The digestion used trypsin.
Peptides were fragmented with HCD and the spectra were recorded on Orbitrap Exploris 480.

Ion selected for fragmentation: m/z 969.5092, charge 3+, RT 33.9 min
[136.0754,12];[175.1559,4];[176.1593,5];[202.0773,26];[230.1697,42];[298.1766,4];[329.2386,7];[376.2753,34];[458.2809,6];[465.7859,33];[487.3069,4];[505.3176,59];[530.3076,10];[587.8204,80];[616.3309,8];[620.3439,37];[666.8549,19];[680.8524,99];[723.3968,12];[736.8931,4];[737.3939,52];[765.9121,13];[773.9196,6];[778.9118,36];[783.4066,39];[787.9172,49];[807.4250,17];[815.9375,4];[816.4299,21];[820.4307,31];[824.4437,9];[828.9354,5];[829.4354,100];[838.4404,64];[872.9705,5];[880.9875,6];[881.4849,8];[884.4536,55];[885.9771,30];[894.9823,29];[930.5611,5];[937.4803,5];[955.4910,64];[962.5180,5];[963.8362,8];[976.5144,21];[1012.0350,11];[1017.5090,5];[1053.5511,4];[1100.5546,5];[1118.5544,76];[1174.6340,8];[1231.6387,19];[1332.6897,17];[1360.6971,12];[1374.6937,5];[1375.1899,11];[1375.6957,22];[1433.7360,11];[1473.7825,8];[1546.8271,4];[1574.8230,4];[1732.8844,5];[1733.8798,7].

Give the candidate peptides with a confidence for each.
[TMT6plex]-VEK[TMT6plex]DEN[Deamidated]GEITTIYATYDEK[TMT6plex] (very high)

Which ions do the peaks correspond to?
| m/z | ion |
|---|---|
| 829.4354 | b11-H2O++ |
| 680.8524 | b8++ |
| 587.8204 | b6++ |
| 1118.5544 | y7 |
| 955.4910 | y6 |
| 838.4404 | b11++ |
| 505.3176 | y2 |
| 884.4536 | y5 |
| 737.3939 | b9++ |
| 787.9172 | b10++ |
| 230.1697 | cleaved tag |
| 783.4066 | y4 |
| 620.3439 | y3 |
| 778.9118 | b10-H2O++ |
| 376.2753 | y1 |
| 465.7859 | b4++ |
| 885.9771 | b12-H2O++ |
| 894.9823 | b12++ |
| 976.5144 | b13++ |
| 1332.6897 | y9 |
| 1360.6971 | b8 |
| 136.0754 | imm Y |
| 1433.7360 | y10 |
| 1012.0350 | b14++ |
| 530.3076 | b5++ |
| 1174.6340 | b6 |
| 963.8362 | precursor-NH3+++ |
| 616.3309 | b7++ |
| 1473.7825 | b9 |
| 329.2386 | b1 |
| 1733.8798 | y13 isotope |
| 458.2809 | b2 |
| 773.9196 | y11++ |
| 930.5611 | b4 |
| 1732.8844 | y13 |
| 937.4803 | y6-H2O |
| 1100.5546 | y7-H2O |
| 1053.5511 | b15-H2O++ |
| 487.3069 | y2-H2O |
| 1546.8271 | y11 |
| 1574.8230 | b10 |

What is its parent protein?
Glutamine--tRNA ligase (EG352_09325, A0AAD0YVZ2, Chryseobacterium indologenes), residues 425 to 443; it is shared, with other genes numbering 2.